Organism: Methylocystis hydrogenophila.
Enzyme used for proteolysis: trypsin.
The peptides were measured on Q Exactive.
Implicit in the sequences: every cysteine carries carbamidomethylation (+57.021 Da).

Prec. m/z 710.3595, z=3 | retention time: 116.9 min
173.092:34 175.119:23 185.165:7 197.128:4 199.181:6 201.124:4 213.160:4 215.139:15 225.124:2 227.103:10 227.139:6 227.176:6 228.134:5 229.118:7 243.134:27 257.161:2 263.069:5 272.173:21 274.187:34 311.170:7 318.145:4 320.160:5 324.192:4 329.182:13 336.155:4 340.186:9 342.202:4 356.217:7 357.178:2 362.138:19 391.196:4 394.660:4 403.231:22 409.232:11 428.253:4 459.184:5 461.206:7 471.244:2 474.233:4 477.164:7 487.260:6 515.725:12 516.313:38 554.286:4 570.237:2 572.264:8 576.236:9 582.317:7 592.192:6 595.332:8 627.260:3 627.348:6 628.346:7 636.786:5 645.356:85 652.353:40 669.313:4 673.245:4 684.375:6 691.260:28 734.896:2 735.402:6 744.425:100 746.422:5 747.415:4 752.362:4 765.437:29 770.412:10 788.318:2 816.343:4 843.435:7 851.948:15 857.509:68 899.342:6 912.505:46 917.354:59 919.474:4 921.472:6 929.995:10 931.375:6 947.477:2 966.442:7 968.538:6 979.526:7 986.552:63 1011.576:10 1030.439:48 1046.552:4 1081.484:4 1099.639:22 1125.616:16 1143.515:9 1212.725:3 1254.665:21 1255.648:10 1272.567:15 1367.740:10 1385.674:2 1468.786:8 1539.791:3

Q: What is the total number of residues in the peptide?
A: Length: 18 residues.

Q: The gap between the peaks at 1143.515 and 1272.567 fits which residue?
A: The gap equals 129.052 and corresponds to glutamate (E), which has a residue mass of 129.043.

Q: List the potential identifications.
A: VDM(ox)VDDPELLELVELEVR (confidence 99%)

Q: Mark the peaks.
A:
* 175.119 = y_1
* 185.165 = internal LV-CO
* 199.181 = internal LL-CO
* 201.124 = internal VE-CO
* 213.160 = internal LV
* 215.139 = internal EL-CO
* 225.124 = internal EL-H2O
* 227.103 = internal PE
* 227.176 = internal LL
* 229.118 = internal VE
* 243.134 = internal EL
* 257.161 = y_2-NH3
* 263.069 = internal DM(ox)
* 274.187 = y_2
* 324.192 = internal ELV-H2O
* 340.186 = internal PEL
* 342.202 = internal ELV
* 356.217 = internal ELL
* 362.138 = b_3
* 403.231 = y_3
* 461.206 = b_4
* 471.244 = internal ELVE
* 477.164 = internal DM(ox)VD
* 516.313 = y_4
* 576.236 = b_5
* 582.317 = internal PELLE
* 627.260 = b_6-CH4SO
* 627.348 = y_5-H2O
* 645.356 = y_5
* 673.245 = b_6-H2O
* 691.260 = b_6
* 744.425 = y_6
* 788.318 = b_7
* 857.509 = y_7
* 899.342 = b_8-H2O
* 917.354 = b_8
* 966.442 = b_9-CH4SO
* 968.538 = y_8-H2O
* 986.552 = y_8
* 1030.439 = b_9
* 1099.639 = y_9
* 1143.515 = b_10
* 1212.725 = y_10
* 1272.567 = b_11
Likely also present: TAVGVYATLENVFLGSVHPR [z=3] - b_2 173.092, y_2 272.173, b_4 329.182, y_3 409.232, b_5 428.253, y_5 595.332, y_6 652.353, y_7 765.437, y_8 912.505, y_9 1011.576, y_10 1125.616, y_11 1254.665, y_12 1367.740, y_13 1468.786